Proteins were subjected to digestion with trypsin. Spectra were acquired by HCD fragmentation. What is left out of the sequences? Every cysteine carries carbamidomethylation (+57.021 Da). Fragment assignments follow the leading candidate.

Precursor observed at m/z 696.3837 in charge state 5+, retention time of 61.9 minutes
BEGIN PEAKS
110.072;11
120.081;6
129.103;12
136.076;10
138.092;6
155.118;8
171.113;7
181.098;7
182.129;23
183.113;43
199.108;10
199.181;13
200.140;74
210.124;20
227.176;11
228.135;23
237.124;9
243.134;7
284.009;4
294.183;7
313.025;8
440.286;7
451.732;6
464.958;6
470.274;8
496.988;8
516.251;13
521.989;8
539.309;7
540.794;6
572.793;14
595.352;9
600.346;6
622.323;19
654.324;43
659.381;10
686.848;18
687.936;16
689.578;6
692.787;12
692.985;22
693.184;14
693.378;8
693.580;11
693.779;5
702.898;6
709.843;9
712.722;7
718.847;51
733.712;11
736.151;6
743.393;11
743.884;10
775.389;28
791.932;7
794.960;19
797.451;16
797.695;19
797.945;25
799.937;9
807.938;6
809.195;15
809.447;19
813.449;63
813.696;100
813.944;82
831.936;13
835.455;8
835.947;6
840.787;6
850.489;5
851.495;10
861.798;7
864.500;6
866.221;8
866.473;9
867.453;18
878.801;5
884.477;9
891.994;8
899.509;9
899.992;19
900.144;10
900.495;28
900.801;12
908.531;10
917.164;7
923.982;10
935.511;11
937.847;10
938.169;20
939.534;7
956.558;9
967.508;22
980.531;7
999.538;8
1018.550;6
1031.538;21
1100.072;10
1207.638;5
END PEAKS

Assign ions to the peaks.
470.274 [y4] | 451.732 [y7++] | 516.251 [y8++] | 572.793 [y9++] | 654.324 [y10++] | 718.847 [y11++] | 775.389 [y12++] | 831.936 [y13++] | 867.453 [y14++] | 923.982 [y15++] | 967.508 [y16++] | 1031.538 [y17++] | 1100.072 [y18++] | 733.712 [y18+++] | 861.798 [y22+++] | 900.144 [y23+++] | 937.847 [y24+++] | 980.531 [y25+++] | 228.135 [b2] | 539.309 [b5] | 908.531 [b17++] | 540.794 [y9-CH4SO++] | 622.323 [y10-CH4SO++] | 686.848 [y11-CH4SO++] | 709.843 [y11-H2O++] | 743.393 [y12-CH4SO++] | 799.937 [y13-CH4SO++] | 835.455 [y14-CH4SO++] | 891.994 [y15-CH4SO++] | 999.538 [y17-CH4SO++] | 210.124 [b2-H2O] | 935.511 [b9-NH3] | 807.938 [b15-NH3++] | 864.500 [b16-NH3++] | 899.509 [b17-H2O++] | 899.992 [b17-NH3++] | 956.558 [b18-NH3++] | 200.140 [a2] | 692.787 [parent-H2O^5] | 692.985 [parent-NH3^5] | 440.286 [PTLK internal] | 110.072 [Imm-H] | 136.076 [Imm-Y] | 693.184 [parent-NH3^5 13C] | 900.495 [b17-NH3++ 13C]

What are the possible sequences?
1. QVPTLKIDGITIHQSLAIIEYLEEM(ox)RPTPR - 99%